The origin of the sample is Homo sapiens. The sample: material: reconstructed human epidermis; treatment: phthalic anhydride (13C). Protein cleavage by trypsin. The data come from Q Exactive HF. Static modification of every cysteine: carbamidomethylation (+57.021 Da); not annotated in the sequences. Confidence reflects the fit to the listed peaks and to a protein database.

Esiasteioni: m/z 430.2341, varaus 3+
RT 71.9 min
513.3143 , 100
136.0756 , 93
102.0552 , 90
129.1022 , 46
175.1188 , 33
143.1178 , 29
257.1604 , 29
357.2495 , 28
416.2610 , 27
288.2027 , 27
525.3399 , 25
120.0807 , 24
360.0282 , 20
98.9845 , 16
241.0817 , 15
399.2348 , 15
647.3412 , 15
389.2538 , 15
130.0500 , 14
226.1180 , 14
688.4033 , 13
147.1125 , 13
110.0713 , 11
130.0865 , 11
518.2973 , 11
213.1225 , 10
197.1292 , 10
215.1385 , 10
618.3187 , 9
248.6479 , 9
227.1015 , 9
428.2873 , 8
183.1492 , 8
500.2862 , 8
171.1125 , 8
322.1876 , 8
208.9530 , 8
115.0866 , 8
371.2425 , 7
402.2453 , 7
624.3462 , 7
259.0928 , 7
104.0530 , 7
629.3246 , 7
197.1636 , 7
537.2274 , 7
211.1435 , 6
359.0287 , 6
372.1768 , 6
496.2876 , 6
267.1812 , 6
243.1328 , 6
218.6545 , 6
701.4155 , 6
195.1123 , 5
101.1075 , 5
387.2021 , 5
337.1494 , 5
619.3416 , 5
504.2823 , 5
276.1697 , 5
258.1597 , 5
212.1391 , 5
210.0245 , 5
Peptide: KFLEEEPQLR (confidence 99%)
Modifications: none
Chemical formula: C58H93N15O18
Monoisotopic mass: 1287.6823 Da
Explained intensity: 46%
From protein: Trichohyalin (TCHH, Q07283)
Organism: Homo sapiens
Observed mass: 1287.680 Da
Labelled peaks: 101.11 (a1), 102.06 (imm. E), 120.08 (imm. F), 175.12 (y1), 248.65 (y4-NH3^2), 257.16 (y4^2), 258.16 (b2-H2O), 276.17 (b2), 288.20 (y2), 371.24 (b3-H2O), 372.18 (internal LEE), 389.25 (b3), 399.23 (y3-NH3), 416.26 (y3), 496.29 (y4-NH3), 500.29 (b4-H2O), 513.31 (y4), 518.30 (b4), 619.34 (a5), 624.35 (y5-H2O), 629.32 (b5-H2O), 647.34 (b5)